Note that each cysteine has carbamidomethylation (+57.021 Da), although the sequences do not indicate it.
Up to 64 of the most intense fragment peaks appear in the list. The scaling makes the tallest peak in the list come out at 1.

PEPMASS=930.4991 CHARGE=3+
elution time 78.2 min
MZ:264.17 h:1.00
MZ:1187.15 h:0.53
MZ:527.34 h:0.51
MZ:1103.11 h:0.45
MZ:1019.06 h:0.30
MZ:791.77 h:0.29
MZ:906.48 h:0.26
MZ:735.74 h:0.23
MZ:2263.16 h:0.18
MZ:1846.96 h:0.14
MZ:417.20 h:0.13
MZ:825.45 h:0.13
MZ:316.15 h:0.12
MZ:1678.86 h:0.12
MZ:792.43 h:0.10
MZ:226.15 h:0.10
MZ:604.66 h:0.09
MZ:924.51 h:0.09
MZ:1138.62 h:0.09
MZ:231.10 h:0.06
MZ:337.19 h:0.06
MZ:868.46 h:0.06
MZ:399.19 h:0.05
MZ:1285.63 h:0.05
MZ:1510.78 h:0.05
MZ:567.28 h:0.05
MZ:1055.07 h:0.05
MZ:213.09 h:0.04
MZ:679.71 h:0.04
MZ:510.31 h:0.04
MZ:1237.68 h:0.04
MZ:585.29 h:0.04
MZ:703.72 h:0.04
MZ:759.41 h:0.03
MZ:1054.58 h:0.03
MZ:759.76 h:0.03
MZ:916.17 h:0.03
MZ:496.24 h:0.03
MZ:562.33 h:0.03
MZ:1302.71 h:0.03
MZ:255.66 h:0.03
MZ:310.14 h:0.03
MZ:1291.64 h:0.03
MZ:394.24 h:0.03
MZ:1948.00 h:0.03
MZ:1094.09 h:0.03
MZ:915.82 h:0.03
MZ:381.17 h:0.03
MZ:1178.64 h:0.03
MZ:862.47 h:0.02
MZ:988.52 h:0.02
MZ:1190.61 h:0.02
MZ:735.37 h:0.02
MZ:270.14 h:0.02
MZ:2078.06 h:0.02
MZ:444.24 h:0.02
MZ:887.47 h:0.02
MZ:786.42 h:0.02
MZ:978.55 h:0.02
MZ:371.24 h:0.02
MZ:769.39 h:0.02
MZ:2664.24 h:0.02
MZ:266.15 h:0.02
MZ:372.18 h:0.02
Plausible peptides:
1. SVETPAPAPKPPQVVTTTTTGSDPRVR	secure, 99%
Modified residues: none; Chemical formula: C120H201N35O41; Precursor mass error: +1.3 ppm; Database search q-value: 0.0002; Measured neutral mass: 2788.475 Da; Residues whose order the peaks leave open: S1-V2, P9-K10, P11-T16, G21-D23, P24-R27
Assignments: 527.34 -> y4; 264.17 -> y4++; 786.42 -> y7; 887.47 -> y8; 444.24 -> y8++; 988.52 -> y9; 1190.61 -> y11; 906.48 -> y17++; 1019.06 -> y19++; 1054.58 -> y20++; 1103.11 -> y21++; 1138.62 -> y22++; 1187.15 -> y23++; 1237.68 -> y24++; 825.45 -> y24+++; 868.46 -> y25+++; 316.15 -> b3; 417.20 -> b4; 585.29 -> b6; 2263.16 -> b23; 510.31 -> y4-NH3; 255.66 -> y4-NH3++; 769.39 -> y7-NH3; 1094.09 -> y21-H2O++; 1178.64 -> y23-NH3++; 399.19 -> b4-H2O; 496.24 -> b5-H2O; 567.28 -> b6-H2O; 735.37 -> b8-H2O; 924.51 -> precursor-H2O+++; 213.09 -> internal DP; 226.15 -> internal PK; 231.10 -> internal ET; 266.15 -> internal PAP; 270.14 -> internal TPA; 337.19 -> internal PAPA; 394.24 -> internal PAPK; 562.33 -> internal PAPAPK

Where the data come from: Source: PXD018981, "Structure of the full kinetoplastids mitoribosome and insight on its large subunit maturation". Species in the dataset: Leishmania tarentolae and Trypanosoma cruzi cruzi. Cryo-EM study of mitoribosomes purified from the kinetoplastid parasites Leishmania tarentolae and Trypanosoma cruzi. Proteomics of the purified mitoribosome samples identifies their protein composition. The two species are analysed separately, without a treatment comparison. Digest: trypsin. MS/MS acquired on Q Exactive.